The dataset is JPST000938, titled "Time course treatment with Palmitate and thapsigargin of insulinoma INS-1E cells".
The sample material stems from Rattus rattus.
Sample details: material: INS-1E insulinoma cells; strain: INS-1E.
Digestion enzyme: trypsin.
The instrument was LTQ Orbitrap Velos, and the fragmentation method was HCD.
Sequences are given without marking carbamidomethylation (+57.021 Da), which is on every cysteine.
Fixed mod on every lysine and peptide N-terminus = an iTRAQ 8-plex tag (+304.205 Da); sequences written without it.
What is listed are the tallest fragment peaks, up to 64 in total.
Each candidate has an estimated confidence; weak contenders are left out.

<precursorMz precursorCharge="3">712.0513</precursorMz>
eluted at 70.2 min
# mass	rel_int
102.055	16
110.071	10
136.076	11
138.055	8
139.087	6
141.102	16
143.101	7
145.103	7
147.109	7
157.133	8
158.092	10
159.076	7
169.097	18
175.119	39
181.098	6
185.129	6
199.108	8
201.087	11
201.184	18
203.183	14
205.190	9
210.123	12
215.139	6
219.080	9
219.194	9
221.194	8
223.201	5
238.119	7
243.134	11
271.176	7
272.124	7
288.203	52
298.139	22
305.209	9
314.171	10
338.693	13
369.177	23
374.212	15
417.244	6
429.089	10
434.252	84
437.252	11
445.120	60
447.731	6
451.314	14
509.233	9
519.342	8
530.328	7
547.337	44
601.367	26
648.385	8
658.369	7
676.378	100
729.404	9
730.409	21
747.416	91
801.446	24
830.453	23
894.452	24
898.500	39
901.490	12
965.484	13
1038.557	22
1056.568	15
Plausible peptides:
#1 ELEAM(ox)ALGTPAEAIEIR | almost certain
Modified residues: oxidation on M5
Precursor error: +1.2 ppm
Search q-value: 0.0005
Ions assigned: 175.119 (y1+); 288.203 (y2+); 417.244 (y3+); 530.328 (y4+); 601.367 (y5+); 730.409 (y6+); 801.446 (y7+); 898.500 (y8+); 1056.568 (y10+); 434.252 (b1+); 547.337 (b2+); 676.378 (b3+); 747.416 (b4+); 894.452 (b5+); 965.484 (b6+); 158.092 (y1-NH3+); 271.176 (y2-NH3+); 1038.557 (y10-H2O+); 658.369 (b3-H2O+); 729.404 (b4-H2O+); 830.453 (b5-CH4SO+); 901.490 (b6-CH4SO+); 519.342 (a2+); 648.385 (a3+); 141.102 (int. PA-CO); 157.133 (int. AL-CO); 159.076 (int. GT); 169.097 (int. PA); 181.098 (int. TP-H2O); 185.129 (int. AL); 199.108 (int. TP); 201.087 (int. EA); 215.139 (int. LE-CO); 219.080 (int. AM(ox)); 243.134 (int. LE); 272.124 (int. AEA); 298.139 (int. PAE); 314.171 (int. LEA); 369.177 (int. PAEA); 102.055 (imm(E)); 305.209 (whole tag)